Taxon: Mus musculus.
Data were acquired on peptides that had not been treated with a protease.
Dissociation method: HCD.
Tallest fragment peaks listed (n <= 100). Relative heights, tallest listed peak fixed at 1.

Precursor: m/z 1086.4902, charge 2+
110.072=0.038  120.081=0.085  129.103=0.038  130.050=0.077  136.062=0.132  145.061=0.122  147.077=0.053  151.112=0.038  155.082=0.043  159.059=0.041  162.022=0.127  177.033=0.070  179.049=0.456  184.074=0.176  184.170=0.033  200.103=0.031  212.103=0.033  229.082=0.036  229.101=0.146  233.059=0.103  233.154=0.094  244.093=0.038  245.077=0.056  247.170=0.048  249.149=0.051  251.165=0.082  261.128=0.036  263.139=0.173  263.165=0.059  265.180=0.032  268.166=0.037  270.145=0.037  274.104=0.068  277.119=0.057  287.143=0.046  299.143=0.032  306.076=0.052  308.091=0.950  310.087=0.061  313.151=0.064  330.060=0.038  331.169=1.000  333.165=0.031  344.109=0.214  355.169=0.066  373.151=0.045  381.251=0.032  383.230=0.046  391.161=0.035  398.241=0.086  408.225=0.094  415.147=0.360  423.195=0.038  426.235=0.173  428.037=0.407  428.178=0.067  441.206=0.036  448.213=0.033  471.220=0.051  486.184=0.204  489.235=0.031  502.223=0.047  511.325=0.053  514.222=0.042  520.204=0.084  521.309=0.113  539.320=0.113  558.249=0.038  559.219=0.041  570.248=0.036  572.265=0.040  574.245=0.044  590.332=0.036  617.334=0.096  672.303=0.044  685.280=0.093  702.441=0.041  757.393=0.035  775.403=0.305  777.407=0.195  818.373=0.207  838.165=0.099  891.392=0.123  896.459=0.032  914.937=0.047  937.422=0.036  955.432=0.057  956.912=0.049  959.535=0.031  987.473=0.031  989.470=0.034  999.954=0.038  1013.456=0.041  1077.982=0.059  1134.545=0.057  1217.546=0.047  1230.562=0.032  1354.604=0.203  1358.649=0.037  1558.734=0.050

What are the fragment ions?
147.077 y1; 818.373 y7; 955.432 y8; 1230.562 y10; 1358.649 y11; 1558.734 y13; 914.937 y16²⁺; 229.082 b2; 344.109 b3; 415.147 b4; 486.184 b5; 685.280 b7; 1217.546 b11; 1354.604 b12; 891.392 b16²⁺; 956.912 b17²⁺; 1013.456 b18²⁺; 130.050 y1-NH3; 937.422 y8-H2O; 1077.982 prec-NH3²⁺; 313.151 int PNT; 428.178 int PNTD; 559.219 int PNTDM; 672.303 int PNTDML; 110.072 H immonium; 120.081 F immonium

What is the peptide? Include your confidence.
[Acetyl]-GEDAAQAEKFQHPNTDMLQ, confident

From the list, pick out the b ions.
b2, b3, b4, b5, b7, b11, b12, b16, b17 and b18.